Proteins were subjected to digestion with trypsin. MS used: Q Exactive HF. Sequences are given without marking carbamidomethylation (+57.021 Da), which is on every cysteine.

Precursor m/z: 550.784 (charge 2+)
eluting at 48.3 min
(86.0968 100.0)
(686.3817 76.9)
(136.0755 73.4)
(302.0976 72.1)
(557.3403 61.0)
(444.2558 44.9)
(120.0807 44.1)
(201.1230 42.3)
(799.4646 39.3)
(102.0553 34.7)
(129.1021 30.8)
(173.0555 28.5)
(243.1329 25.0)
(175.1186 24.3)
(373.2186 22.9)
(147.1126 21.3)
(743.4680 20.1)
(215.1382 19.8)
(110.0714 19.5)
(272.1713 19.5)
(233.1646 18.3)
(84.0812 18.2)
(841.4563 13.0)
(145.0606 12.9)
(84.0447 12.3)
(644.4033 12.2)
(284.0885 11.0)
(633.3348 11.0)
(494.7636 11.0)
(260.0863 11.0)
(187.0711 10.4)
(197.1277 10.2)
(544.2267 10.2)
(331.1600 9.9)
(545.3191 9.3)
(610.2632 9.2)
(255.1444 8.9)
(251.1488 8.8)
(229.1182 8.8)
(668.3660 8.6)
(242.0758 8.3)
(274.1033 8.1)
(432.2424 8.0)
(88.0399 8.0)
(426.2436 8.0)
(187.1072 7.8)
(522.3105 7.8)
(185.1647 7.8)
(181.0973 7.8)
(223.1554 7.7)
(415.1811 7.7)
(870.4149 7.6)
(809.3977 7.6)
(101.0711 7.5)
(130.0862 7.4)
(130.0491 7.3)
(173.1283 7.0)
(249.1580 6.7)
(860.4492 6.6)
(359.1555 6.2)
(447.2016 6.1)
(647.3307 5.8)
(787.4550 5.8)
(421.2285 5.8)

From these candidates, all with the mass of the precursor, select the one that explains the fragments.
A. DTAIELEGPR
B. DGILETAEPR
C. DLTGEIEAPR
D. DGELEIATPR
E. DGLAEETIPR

D
Matched b and y ions: 2 for A, 3 for B, 3 for C, 11 for D and 3 for E.

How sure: very high, 99%
Fragment matches: 84.0447 = E-H2O immonium, 86.0968 = L/I immonium, 88.0399 = a1, 102.0553 = E immonium, 145.0606 = a2, 173.0555 = b2, 175.1186 = y1, 187.0711 = int GE, 215.1382 = int EL-CO, 243.1329 = int EL, 255.1444 = y2-NH3, 272.1713 = y2, 274.1033 = a3, 284.0885 = b3-H2O, 302.0976 = b3, 373.2186 = y3, 415.1811 = b4, 426.2436 = y4-H2O, 444.2558 = y4, 544.2267 = b5, 557.3403 = y5, 668.3660 = y6-H2O, 686.3817 = y6, 799.4646 = y7
Probable co-eluting peptide: GSDVVVLGVEK, charge 2, m/z 551.31; its peaks: 147.1126 = y1, 260.0863 = b3, 359.1555 = b4, 432.2424 = y4, 743.4680 = y7